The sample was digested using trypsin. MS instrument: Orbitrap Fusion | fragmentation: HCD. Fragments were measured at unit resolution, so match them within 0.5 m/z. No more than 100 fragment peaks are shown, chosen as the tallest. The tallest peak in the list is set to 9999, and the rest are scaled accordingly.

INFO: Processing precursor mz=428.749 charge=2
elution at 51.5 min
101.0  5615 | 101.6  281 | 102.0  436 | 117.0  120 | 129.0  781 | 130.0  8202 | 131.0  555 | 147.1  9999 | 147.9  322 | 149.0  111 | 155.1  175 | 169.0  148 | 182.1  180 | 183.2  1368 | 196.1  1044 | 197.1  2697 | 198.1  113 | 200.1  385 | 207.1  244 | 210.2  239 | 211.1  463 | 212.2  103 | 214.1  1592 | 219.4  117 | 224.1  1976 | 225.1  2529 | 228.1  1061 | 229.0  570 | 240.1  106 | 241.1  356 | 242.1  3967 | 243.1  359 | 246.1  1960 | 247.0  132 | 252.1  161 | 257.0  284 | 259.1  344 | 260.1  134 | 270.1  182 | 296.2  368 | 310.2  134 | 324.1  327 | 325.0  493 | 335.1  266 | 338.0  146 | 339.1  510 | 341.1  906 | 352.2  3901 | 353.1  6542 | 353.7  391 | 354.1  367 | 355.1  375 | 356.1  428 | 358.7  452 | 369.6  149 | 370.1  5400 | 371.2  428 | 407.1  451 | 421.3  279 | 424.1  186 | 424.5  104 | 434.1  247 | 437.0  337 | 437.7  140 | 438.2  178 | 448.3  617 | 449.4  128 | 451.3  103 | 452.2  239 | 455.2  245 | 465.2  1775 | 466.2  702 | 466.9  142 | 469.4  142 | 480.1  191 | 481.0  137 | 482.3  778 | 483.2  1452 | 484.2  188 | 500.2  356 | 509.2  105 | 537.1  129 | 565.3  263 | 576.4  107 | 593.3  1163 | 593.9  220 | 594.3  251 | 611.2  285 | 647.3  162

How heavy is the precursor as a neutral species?
Taking the proton mass 1.00728 off the m/z and then multiplying by 2 gives 855.483 Da.

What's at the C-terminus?
Glutamine (Q).

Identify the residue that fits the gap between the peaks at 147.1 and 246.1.
gap=99.0; residue=valine (V); residue mass=99.1

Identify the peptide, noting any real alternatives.
QLQLQVQ - strong

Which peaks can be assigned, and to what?
y1 = 147.1, y2 = 246.1, b2 = 242.1, b3 = 370.1, b4 = 483.2, b5 = 611.2, y1-H2O = 129.0, y1-NH3 = 130.0, y2-H2O = 228.1, y3-H2O = 356.1, b2-H2O = 224.1, b2-NH3 = 225.1, b3-H2O = 352.2, b3-NH3 = 353.1, b4-H2O = 465.2, b5-H2O = 593.3, a1 = 101.0, a2 = 214.1, a4 = 455.2, b3 M+1 = 371.2, b4 M+1 = 484.2

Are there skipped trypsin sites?
Missed cleavages: none.

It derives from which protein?
Transcription factor ALC (ALC, Q9FHA2), residues 141 to 147 (shared; other genes: 7).

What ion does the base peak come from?
The ion y1 gives the peak at m/z 147.1; it corresponds to the last residue (Q), charge 1+.